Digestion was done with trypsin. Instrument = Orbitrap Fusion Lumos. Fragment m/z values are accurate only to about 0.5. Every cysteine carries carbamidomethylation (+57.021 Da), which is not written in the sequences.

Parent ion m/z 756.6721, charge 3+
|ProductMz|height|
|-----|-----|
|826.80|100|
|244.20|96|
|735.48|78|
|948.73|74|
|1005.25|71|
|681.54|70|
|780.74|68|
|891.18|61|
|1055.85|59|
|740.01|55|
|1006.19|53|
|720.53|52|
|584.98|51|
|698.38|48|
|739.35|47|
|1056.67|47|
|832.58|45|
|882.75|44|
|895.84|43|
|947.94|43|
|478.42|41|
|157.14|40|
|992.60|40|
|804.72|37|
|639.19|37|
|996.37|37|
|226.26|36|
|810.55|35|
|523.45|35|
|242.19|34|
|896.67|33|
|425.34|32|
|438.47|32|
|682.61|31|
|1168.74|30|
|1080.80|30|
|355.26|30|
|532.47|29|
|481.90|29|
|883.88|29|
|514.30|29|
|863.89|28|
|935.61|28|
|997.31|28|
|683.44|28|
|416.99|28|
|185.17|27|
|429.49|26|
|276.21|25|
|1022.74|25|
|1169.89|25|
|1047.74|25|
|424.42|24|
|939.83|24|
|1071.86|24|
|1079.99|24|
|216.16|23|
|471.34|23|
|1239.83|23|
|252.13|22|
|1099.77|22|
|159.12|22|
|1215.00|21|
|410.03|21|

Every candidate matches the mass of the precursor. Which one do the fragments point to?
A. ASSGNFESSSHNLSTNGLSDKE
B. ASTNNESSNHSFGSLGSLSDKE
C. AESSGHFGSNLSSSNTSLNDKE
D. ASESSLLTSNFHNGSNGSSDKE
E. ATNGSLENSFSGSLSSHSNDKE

B, peptide ASTNNESSNHSFGSLGSLSDKE. Ion matches (b and y): 12 for A, 18 for B, 4 for C, 8 for D and 4 for E.

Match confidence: 0.99
Explained peaks:
ion	m/z
y_16^2+	826.80
y_7	735.48
y_19^2+	1005.25
y_17^2+	891.18
y_20^2+	1055.85
y_14^2+	739.35
b_18^2+	895.84
y_18^2+	947.94
y_4	478.42
y_10	992.60
b_12^2+	639.19
y_9	935.61
y_2	276.21
b_19^2+	939.83
b_5-NH3	471.34
b_2	159.12